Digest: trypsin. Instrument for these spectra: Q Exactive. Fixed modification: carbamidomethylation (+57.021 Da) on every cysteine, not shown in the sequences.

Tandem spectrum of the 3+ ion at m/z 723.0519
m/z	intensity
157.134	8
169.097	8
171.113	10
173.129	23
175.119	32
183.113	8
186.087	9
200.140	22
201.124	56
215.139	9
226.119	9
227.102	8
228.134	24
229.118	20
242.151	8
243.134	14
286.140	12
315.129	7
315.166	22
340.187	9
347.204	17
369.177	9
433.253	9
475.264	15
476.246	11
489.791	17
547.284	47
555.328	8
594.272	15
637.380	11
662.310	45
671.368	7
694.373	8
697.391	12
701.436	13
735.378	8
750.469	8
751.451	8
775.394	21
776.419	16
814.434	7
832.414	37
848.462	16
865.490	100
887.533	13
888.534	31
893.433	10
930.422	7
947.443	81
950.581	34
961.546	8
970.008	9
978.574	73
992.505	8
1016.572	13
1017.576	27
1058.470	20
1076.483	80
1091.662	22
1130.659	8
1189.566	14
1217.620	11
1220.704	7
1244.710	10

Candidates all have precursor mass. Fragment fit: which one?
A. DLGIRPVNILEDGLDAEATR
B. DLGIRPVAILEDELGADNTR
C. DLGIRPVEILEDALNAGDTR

A

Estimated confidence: 0.99
Annotated peaks: {"175.119": "y(1)", "347.204": "y(3)", "476.246": "y(4)", "547.284": "y(5)", "662.310": "y(6)", "775.394": "y(7)", "832.414": "y(8)", "947.443": "y(9)", "1076.483": "y(10)", "1189.566": "y(11)", "970.008": "y(18)^2", "229.118": "b(2)", "286.140": "b(3)", "555.328": "b(5)", "751.451": "b(7)", "865.490": "b(8)", "433.253": "b(8)^2", "978.574": "b(9)", "489.791": "b(9)^2", "1091.662": "b(10)", "1220.704": "b(11)", "930.422": "y(9)-NH3", "1058.470": "y(10)-H2O", "848.462": "b(8)-NH3", "961.546": "b(9)-NH3", "201.124": "a(2)", "950.581": "a(9)", "171.113": "int. LG", "200.140": "int. NI-CO", "215.139": "int. LE-CO", "228.134": "int. NI", "243.134": "int. LE"}